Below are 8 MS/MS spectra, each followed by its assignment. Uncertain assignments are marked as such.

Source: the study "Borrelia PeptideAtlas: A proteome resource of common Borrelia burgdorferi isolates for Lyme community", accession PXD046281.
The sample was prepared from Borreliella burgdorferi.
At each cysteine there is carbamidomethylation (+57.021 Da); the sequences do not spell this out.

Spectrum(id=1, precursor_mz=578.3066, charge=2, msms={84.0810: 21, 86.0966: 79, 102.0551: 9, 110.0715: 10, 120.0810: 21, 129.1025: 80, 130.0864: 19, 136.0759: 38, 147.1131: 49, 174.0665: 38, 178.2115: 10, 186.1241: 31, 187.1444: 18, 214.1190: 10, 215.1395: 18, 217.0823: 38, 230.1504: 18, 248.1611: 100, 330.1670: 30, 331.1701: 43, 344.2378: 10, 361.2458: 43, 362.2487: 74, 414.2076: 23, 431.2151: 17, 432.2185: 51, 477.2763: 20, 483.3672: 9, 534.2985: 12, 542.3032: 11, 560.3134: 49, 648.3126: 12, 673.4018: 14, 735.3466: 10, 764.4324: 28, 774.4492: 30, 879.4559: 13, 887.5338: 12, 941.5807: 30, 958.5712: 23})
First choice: no reliable match
Neutral mass: 1154.599 Da

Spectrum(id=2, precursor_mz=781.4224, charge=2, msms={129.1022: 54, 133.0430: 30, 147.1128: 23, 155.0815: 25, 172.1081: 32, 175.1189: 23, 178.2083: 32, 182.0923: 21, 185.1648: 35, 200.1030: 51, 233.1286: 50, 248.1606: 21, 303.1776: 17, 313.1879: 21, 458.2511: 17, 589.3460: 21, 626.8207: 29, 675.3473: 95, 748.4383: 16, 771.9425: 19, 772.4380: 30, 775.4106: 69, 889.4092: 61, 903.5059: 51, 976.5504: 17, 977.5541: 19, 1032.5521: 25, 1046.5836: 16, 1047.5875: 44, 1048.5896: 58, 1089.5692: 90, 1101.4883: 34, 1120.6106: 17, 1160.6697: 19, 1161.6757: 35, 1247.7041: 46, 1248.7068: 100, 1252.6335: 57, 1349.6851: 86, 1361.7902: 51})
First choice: VLPYGEKGELW[+15.9949]VR
P(correct): 99%
Chemical formula: C73H112N18O20
Intensity explained: 38%
Neutral mass: 1560.830 Da
Residues whose order the peaks leave open: V1-L2, G8-E9, L10-V12
Peak labels:
y11^2 675.3473
y9 1089.5692
y11 1349.6851
y6 775.4106
y10 1252.6335
y7 903.5059
a2 185.1648
y10^2 626.8207
y8 1032.5521
y1 175.1189
y4 589.3460
y3-H2O 458.2511

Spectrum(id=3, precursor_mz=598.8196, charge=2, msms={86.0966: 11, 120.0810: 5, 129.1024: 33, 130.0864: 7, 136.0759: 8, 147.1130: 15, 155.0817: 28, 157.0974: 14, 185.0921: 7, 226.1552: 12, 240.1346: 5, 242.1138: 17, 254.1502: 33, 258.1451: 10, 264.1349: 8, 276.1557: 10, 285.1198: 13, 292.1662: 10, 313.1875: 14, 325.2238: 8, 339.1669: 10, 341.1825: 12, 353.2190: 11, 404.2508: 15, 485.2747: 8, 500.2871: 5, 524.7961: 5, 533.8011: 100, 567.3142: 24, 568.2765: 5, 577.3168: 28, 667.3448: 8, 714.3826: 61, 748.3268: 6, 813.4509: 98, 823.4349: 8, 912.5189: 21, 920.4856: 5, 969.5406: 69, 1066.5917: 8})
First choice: [+42.0106]-SPGVVFYKEK selected as M+1
P(correct): 90%
Chemical formula: C57H86N12O16
Intensity explained: 79%
Neutral mass: 1195.625 Da (M+1 peak)
Residues whose order the peaks leave open: none
Peak labels:
y9^2 533.8011
y6 813.4509
y8 969.5406
y5 714.3826
y1-H2O 129.1024
internal PGV 254.1502
internal PG 155.0817
y4 567.3142
y7 912.5189
y3 404.2508
y1 147.1130
internal GV 157.0974
internal PGVV 353.2190
y2 276.1557
y2-H2O 258.1451
internal YK 292.1662
imm Y 136.0759
y9 1066.5917
y8^2 485.2747
y1-NH3 130.0864
internal FYKE 568.2765
internal PGVVF 500.2871
y9-H2O^2 524.7961
imm F 120.0810
b8 920.4856

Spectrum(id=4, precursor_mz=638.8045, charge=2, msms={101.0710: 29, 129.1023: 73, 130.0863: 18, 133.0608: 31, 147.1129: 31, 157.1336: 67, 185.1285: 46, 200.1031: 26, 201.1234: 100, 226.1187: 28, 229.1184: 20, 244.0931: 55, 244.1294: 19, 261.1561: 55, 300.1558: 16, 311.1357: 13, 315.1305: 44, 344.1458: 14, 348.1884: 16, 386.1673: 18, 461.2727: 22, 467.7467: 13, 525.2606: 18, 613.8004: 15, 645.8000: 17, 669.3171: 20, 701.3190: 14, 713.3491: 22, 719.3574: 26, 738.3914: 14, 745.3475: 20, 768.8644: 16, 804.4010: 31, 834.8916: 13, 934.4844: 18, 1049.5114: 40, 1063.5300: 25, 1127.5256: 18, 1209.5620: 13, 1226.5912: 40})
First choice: [-18.0106]-EN[+0.9840]VFN[+0.9840]LN[+0.9840]ISNK
P(correct): 98%
Chemical formula: C56H85N13O21
Intensity explained: 23%
Neutral mass: 1275.594 Da
Residues whose order the peaks leave open: E1-L6
Peak labels:
y1-H2O 129.1023
y2 261.1561
y1 147.1129
y4 461.2727
y2-NH3 244.1294
y1-NH3 130.0863
y3 348.1884
b6 701.3190
internal N[+0.9840]LN[+0.9840] 344.1458

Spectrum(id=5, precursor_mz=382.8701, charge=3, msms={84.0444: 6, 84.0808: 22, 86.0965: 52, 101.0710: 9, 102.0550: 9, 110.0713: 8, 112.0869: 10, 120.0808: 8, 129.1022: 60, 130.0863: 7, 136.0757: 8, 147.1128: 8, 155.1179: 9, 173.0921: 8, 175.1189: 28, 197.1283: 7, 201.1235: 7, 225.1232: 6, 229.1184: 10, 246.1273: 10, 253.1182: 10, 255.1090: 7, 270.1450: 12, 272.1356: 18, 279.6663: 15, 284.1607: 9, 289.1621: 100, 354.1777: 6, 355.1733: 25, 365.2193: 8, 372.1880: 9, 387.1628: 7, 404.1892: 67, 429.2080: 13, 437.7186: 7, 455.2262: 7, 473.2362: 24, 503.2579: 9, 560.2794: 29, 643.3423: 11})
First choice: GAKDTLGVN[+0.9840]NR selected as M+1
P(correct): 98%
Chemical formula: C46H80N16O18
Intensity explained: 61%
Neutral mass: 1145.588 Da (M+1 peak)
Residues whose order the peaks leave open: G1-D4
Peak labels:
y2 289.1621
y3 404.1892
imm L/I 86.0965
y5 560.2794
y1 175.1189
b5 473.2362
imm K-NH3 84.0808
y2-NH3 272.1356
b7 643.3423
imm R-NH3 112.0869
y4 503.2579
a2 101.0710
b4 372.1880
b3-H2O^2 120.0808
b5-H2O 455.2262
y3-NH3 387.1628
b4-H2O 354.1777

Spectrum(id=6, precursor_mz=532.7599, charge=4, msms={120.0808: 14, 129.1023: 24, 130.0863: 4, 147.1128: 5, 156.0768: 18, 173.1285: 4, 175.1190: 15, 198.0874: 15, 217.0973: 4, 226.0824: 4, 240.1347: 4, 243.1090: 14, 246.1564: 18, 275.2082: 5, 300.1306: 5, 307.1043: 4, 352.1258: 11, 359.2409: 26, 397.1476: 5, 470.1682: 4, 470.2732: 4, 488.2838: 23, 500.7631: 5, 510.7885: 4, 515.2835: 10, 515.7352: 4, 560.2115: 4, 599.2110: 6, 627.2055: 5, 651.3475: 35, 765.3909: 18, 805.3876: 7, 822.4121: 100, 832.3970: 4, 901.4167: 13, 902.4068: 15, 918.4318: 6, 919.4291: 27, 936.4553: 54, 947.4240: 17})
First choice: no reliable match
Neutral mass: 2127.010 Da

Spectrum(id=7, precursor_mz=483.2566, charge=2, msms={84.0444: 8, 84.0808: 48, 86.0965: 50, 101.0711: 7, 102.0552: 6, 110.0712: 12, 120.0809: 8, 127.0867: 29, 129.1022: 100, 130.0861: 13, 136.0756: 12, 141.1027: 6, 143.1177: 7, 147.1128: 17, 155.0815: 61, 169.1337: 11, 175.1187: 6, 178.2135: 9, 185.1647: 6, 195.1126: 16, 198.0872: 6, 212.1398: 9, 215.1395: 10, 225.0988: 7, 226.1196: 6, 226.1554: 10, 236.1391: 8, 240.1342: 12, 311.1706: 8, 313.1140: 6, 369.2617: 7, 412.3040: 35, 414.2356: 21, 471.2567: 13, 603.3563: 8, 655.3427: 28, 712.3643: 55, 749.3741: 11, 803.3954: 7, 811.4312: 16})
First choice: none found
Neutral mass: 964.499 Da

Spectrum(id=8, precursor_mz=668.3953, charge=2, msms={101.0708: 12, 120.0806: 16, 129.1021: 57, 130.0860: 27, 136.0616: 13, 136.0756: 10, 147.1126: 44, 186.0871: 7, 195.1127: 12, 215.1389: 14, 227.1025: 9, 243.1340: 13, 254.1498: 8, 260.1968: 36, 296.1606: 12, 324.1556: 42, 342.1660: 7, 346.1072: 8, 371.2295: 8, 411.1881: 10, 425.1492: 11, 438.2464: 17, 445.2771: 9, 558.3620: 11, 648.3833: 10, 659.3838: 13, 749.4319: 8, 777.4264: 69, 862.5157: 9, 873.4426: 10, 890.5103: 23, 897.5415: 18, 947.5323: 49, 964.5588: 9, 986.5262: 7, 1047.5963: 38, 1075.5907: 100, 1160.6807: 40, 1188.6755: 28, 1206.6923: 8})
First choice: unassigned
Neutral mass: 1334.776 Da